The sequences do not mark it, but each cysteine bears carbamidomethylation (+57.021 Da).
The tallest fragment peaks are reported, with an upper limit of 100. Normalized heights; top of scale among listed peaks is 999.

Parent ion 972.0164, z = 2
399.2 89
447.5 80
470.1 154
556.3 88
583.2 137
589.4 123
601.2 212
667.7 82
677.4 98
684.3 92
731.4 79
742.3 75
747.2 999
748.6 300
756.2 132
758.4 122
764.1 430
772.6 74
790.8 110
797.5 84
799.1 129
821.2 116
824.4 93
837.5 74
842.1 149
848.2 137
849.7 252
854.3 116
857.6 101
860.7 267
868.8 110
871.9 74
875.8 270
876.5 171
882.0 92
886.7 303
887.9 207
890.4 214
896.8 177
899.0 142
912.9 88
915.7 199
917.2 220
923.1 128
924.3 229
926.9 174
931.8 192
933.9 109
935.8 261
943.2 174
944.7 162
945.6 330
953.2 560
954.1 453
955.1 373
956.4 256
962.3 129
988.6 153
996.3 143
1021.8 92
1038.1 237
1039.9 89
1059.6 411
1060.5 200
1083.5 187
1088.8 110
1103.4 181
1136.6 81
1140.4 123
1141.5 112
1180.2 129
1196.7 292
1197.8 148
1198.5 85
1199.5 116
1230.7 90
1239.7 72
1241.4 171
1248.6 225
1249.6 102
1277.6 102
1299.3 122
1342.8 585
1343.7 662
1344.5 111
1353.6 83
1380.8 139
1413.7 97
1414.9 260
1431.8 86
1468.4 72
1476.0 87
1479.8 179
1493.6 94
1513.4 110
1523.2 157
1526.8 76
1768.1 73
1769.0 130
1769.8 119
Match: TADELAPSVGAAIPTVFQR
Match confidence: 0.99
Mods: none
Elemental formula: C86H139N23O28
Mass error: +1.2 ppm
Intensity explained: 25%
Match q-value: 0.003
Taxon: Ceratopteris richardii
Observed mass: 1942.018 Da
Stretches of unproven order: T1-E4, P7-V9, G10-A12, P14-V16, F17-Q18
Fragment matches:
* 399.2 = b4-H2O
* 583.2 = b6-H2O
* 601.2 = b6
* 747.2 = y6
* 764.1 = y15^2
* 860.7 = y7
* 1059.6 = y10
* 1060.5 = y10+i
* 1083.5 = b12
* 1196.7 = b13
* 1197.8 = b13+i
* 1342.8 = y13
* 1413.7 = y14
* 1493.6 = b16
* 1526.8 = y15
* 1769.0 = b18

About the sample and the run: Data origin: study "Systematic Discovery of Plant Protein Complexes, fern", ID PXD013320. Sampled organism(s): Ceratopteris richardii. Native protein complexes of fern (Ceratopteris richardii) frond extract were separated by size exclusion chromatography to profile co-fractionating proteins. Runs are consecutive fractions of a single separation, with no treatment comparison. Sample conditions: run type: fraction series; material: frond extract; extract: native extract, size exclusion chromatography. Cleaved with trypsin. The experiment used Orbitrap Fusion as its mass spectrometer. Fragment masses are of low resolution, good to about 0.5 m/z.